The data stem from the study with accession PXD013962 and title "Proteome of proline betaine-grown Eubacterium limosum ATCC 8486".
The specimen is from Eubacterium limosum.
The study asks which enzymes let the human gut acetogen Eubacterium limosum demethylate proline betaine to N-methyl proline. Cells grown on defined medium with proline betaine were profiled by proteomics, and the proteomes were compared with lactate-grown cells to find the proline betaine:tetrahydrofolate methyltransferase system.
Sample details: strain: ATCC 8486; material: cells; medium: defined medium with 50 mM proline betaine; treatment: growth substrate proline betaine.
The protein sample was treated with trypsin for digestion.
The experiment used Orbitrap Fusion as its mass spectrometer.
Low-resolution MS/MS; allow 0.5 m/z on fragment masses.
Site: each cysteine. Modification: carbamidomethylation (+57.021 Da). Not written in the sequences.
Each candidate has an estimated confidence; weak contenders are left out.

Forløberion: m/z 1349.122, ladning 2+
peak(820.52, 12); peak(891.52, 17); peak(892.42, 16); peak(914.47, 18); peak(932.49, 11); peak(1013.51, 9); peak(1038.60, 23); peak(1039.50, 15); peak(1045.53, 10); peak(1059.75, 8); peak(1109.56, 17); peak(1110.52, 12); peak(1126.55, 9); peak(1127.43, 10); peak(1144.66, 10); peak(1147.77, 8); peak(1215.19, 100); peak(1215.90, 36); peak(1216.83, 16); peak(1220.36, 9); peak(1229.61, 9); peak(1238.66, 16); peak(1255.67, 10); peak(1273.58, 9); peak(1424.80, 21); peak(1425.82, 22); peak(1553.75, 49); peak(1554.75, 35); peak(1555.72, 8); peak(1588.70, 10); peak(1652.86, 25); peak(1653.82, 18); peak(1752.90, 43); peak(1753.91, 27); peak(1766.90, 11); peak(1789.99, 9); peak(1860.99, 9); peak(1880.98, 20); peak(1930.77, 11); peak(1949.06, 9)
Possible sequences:
  AGLTIDDMDLVEAN(+0.98)EAFAAQSCAVGK: 0.90
Mods: deamidation on N14; Matched intensity: 55%; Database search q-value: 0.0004; Observed mass: 2696.229 Da; Order taken from the database: A1-M8, A13-N14, Q20-K26
Marked peaks: 820.52 (y8), 891.52 (y9), 914.47 (b9-H2O), 932.49 (b9), 1038.60 (y10), 1039.50 (y10 M+1), 1045.53 (b10), 1109.56 (y11), 1110.52 (y11 M+1), 1126.55 (b11-H2O), 1144.66 (b11), 1238.66 (y12), 1255.67 (b12-H2O), 1273.58 (b12), 1424.80 (y14), 1425.82 (y14 M+1), 1553.75 (y15), 1554.75 (y15 M+1), 1588.70 (b15), 1652.86 (y16), 1653.82 (y16 M+1), 1860.99 (b18-NH3), 1880.98 (y18), 1949.06 (b19)